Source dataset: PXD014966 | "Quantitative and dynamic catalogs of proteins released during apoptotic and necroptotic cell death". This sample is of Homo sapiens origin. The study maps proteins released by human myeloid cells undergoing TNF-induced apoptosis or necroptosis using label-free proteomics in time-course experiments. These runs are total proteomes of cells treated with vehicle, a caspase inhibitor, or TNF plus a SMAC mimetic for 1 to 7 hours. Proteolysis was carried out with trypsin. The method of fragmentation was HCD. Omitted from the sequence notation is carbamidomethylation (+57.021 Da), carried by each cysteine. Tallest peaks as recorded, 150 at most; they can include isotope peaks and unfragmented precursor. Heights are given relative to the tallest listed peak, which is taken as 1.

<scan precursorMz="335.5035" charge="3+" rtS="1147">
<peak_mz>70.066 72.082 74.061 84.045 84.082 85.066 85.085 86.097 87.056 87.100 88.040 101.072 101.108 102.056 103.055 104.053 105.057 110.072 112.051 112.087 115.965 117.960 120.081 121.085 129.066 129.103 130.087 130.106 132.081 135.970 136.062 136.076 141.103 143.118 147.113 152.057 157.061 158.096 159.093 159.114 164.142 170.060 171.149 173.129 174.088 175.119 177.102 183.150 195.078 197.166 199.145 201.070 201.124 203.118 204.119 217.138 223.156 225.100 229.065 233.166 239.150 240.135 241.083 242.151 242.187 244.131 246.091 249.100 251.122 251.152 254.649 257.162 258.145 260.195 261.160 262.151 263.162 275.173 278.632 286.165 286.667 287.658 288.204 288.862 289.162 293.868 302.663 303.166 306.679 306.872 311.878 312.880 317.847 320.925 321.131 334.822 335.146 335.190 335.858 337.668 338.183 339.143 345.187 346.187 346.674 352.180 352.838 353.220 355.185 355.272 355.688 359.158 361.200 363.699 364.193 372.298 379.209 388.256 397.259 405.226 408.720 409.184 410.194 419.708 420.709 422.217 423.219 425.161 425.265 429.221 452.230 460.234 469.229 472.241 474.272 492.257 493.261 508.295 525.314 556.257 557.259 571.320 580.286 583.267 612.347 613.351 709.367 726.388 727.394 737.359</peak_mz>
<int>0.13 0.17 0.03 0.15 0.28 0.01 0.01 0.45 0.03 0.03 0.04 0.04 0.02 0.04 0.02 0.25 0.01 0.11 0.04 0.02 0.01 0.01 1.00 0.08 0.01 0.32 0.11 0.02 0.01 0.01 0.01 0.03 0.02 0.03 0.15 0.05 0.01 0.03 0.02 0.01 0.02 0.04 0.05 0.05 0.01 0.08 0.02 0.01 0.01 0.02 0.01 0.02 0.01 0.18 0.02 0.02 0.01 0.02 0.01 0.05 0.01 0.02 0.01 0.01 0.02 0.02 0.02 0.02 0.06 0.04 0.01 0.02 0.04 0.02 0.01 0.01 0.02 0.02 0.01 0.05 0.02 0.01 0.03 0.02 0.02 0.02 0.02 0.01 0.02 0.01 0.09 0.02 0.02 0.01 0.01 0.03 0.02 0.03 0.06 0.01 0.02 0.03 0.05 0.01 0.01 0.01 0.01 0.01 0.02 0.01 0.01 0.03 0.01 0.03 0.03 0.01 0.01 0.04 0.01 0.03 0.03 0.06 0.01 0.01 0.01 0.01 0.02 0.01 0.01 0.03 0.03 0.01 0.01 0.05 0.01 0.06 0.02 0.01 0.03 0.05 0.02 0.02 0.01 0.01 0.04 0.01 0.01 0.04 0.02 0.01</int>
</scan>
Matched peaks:
- 74.061: y1(2+)
- 84.045: imm. Q-NH3
- 84.082: imm. K-NH3
- 85.085: imm. K-NH3 iso1
- 86.097: imm. L/I
- 87.056: imm. N
- 87.100: imm. L/I iso1
- 101.072: imm. Q
- 101.108: imm. K
- 104.053: imm. M
- 105.057: imm. M iso1
- 110.072: imm. H
- 120.081: imm. F
- 121.085: imm. F iso1
- 129.103: y1-H2O
- 130.087: y1-NH3
- 130.106: y1-H2O iso1
- 147.113: y1
- 223.156: int(HL-CO)
- 225.100: int(SH)
- 242.151: int(LQ)
- 246.091: int(MN)
- 251.122: a2
- 251.152: int(HL)
- 254.649: y4-NH3(2+)
- 257.162: y2-H2O
- 258.145: y2-NH3
- 263.162: y4(2+)
- 275.173: y2
- 306.679: y5(2+)
- 321.131: int(NSH-H2O)
- 338.183: int(SHL)
- 339.143: int(NSH)
- 355.185: y6-NH3(2+)
- 355.688: y6-NH3(2+) iso1
- 363.699: y6(2+)
- 379.209: int(HLQ)
- 388.256: y3
- 420.709: y7-NH3(2+)
- 429.221: y7(2+)
- 452.230: int(NSHL)
- 508.295: y4-NH3
- 525.314: y4
- 612.347: y5
- 613.351: y5 iso1
- 709.367: y6-NH3
- 726.388: y6
- 727.394: y6 iso1
Shortlist:
1. FMNSHLQK	98%
Modifications: none
Elemental formula: C44H69N13O12S
Calculated monoisotopic mass: 1003.4909 Da
Intensity explained: 58%
Bond coverage: 7 of 7
Source protein: Probable ATP-dependent RNA helicase DDX6 (DDX6, P26196)
Protein positions: 287-294
Precursor neutral mass: 1003.489 Da
Order not shown by the fragments: none